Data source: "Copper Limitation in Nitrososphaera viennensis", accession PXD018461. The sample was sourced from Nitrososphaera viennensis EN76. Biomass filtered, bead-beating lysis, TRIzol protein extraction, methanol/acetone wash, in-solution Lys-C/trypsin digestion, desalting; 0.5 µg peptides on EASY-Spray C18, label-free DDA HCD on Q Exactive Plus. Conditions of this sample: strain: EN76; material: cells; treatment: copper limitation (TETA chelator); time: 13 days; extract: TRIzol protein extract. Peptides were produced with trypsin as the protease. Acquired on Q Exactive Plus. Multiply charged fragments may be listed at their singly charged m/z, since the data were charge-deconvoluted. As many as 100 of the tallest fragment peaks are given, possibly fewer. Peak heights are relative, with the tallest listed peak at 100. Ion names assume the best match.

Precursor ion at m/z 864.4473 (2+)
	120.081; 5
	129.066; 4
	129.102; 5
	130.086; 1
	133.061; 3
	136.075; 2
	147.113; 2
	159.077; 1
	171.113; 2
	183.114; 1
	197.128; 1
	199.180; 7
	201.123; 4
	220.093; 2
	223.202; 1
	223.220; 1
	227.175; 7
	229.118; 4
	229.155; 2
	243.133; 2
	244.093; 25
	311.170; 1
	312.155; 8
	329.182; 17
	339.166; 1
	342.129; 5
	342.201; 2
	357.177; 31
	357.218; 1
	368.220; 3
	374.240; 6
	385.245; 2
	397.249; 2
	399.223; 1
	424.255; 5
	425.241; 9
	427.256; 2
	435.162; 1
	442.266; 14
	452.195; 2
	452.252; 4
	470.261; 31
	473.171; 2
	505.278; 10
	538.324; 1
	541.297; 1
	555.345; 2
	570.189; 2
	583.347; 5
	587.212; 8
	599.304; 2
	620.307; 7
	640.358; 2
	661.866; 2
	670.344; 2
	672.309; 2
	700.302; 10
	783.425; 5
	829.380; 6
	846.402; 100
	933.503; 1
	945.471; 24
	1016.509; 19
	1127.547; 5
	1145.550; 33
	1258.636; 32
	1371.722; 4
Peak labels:
ion	m/z
y_1 +K	147.113
y_3 +NL	374.240
y_4 +M	505.278
y_5 +D	620.307
y_7 +PE	846.402
y_8 +V	945.471
y_9 +A	1016.509
y_10 +E	1145.550
y_11 +I	1258.636
y_12 +L	1371.722
b_2 +GA	129.066
b_3 +D	244.093
b_4 +L	357.177
b_5 +L	470.261
b_6 +I	583.347
b_8 +EA	783.425
y_1-H2O	129.102
y_1-NH3	130.086
y_7-NH3	829.380
y_10-H2O	1127.547
b_4-H2O	339.166
b_5-H2O	452.252
a_4	329.182
a_5	442.266
int(AV)	171.113
int(VP)	197.128
int(LL-CO)	199.180
int(DL-CO)	201.123
int(LL)	227.175
int(DL)	229.118
int(IE)	243.133
int(PED)	342.129
int(DLL)	342.201
int(LIEA)	427.256
int(PEDM)	473.171
int(PEDMN)	587.212
int(PEDMNL)	700.302
Peptide call: GADLLIEAVPEDMNLK, 0.99
Modified residues: none | Formula: C75H126N18O26S | Calculated mass: 1726.8811 Da | Mass error: -0.6 ppm | Intensity explained: 86% | Protein: Hydroxyacyl-CoA dehydrogenase (NVIE_010920, A0A060HP25) | Organism: Nitrososphaera viennensis | Observed mass: 1726.880 Da | Order not shown by the fragments: G1-A2, P10-E11, N14-L15